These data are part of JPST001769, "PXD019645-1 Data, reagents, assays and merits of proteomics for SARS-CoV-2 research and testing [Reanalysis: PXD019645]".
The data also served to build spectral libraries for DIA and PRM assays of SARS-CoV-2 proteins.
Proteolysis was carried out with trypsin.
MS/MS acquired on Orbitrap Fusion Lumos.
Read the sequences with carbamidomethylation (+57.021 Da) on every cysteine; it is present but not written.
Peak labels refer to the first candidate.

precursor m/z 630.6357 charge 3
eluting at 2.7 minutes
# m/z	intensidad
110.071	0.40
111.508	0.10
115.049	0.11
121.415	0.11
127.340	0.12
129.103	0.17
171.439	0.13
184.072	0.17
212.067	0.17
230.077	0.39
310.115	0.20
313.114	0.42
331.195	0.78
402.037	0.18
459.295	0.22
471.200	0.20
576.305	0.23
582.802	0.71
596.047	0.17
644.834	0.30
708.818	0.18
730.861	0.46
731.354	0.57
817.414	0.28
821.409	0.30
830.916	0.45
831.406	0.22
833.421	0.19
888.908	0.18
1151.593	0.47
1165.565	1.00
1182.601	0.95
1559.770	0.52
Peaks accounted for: y3+ +PSK at 331.195; y4+ +K at 459.295; y10+ at 1151.593; y10++ at 576.305; y11++ +H at 644.834; y13++ +GD at 730.861; y14+ +V at 1559.770; y15++ +T at 830.916; b2+ +ND at 230.077; y1-H2O+ at 129.103; b2-H2O+ at 212.067; b3-H2O+ at 313.114; internal GDH at 310.115; immonium H at 110.071
Sequence: NDTVGDHPAQMQHKPSK
P(correct): 0.90
Other contenders: none in contention
Formula: C78H124N26O27S | Precursor error: +0.1 ppm | Matched intensity: 47% | Backbone bonds with an ion: 7 of 16 | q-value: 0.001 | Measured neutral mass: 1888.885 Da | Residues whose order the peaks leave open: N1-D2, G5-D6, P8-H13, P15-K17